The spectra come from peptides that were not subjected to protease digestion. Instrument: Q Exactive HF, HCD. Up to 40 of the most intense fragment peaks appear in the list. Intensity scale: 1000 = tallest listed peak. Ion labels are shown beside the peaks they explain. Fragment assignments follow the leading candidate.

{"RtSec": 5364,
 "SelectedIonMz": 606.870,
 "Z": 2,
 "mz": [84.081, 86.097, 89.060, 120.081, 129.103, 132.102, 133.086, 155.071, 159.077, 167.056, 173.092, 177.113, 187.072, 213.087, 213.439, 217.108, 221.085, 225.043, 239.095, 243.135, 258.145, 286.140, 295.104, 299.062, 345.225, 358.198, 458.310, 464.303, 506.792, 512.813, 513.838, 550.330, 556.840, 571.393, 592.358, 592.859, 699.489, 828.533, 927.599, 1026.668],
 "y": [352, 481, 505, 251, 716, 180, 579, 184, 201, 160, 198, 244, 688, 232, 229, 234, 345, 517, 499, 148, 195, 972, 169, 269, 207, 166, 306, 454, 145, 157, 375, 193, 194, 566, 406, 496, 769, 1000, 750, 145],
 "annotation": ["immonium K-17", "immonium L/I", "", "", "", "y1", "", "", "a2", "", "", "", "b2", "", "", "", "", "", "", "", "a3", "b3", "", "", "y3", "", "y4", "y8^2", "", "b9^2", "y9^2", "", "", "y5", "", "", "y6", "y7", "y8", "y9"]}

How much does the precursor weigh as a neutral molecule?
1211.725 Da, found by subtracting 1.00728 from the m/z and multiplying the difference by 2.

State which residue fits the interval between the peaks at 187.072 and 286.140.
Subtraction gives 99.068, which matches the residue mass of valine (V) (99.068).

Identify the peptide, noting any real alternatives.
GEVVEKLIRGL - 0.99

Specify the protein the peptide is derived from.
Unconventional myosin-X (MYO10, Q9HD67), residues 1723 to 1733.

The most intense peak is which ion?
m/z 828.533: y7, the last 7 residues (EKLIRGL), charge 1+.